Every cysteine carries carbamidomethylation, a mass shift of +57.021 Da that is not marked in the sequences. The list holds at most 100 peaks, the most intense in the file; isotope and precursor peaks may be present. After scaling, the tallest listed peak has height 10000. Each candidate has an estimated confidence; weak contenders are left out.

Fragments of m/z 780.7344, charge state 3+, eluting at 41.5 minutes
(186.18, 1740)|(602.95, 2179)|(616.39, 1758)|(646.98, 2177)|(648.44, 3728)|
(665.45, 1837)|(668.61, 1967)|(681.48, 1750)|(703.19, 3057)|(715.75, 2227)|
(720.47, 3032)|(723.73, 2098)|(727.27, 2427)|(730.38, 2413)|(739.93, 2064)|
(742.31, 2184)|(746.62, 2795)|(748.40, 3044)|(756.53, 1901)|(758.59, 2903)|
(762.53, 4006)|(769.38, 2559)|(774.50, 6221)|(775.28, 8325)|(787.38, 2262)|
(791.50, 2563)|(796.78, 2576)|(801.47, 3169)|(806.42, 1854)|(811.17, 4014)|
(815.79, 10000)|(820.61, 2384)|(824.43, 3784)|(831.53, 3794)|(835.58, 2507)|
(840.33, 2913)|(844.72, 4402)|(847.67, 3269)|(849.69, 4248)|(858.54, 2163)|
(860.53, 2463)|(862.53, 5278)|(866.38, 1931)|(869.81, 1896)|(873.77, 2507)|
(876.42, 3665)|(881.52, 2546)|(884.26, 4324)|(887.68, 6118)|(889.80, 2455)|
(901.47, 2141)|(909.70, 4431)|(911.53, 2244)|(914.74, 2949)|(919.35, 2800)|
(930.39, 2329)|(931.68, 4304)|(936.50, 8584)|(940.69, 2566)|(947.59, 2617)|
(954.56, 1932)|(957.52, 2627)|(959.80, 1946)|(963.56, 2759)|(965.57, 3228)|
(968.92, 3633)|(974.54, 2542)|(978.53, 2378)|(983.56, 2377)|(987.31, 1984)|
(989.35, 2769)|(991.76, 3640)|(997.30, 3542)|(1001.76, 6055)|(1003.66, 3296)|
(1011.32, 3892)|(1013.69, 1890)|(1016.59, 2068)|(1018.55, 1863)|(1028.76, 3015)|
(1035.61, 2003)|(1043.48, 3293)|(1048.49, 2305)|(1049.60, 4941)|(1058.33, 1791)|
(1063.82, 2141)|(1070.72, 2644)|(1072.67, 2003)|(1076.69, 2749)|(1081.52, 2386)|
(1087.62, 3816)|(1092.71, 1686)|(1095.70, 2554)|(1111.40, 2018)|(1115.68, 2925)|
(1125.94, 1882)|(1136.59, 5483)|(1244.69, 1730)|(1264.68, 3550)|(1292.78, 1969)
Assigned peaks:
y(6)	720.47
y(8)	936.50
y(9)	1049.60
y(10)	1136.59
y(11)	1264.68
y(18)(2+)	1028.76
y(19)(2+)	1092.71
b(5)	648.44
b(9)	1076.69
b(12)(2+)	703.19
b(13)(2+)	746.62
b(14)(2+)	811.17
b(17)(2+)	968.92
b(10)(2+) or y(16)(3+)	602.95
Best hit: RQSYLKATQQSLSEQSTTQR
Estimated probability: 99%
Other candidates: -
PTMs: none | Elemental formula: C96H162N32O36 | Calculated mass: 2339.1829 Da | Precursor error: -0.7 ppm | Cleavages seen: 10 of 19 | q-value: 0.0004 | Residues the ladder does not order: S3-L5, K6-Q9, Q15-T17, T18-R20

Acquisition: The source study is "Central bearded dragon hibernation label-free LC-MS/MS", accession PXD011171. Organism: Pogona vitticeps. The study profiles transcriptome and proteome changes across the hibernation season in a reptile, the central bearded dragon. Brain, heart and skeletal muscle were taken from three male animals per time point; proteomics compared late hibernation with 2 months post-arousal using label-free quantification. Proteolysis was carried out with trypsin. Measurements were performed with Orbitrap Fusion Lumos as the instrument. Fragments were measured at unit resolution, so match them within 0.5 m/z.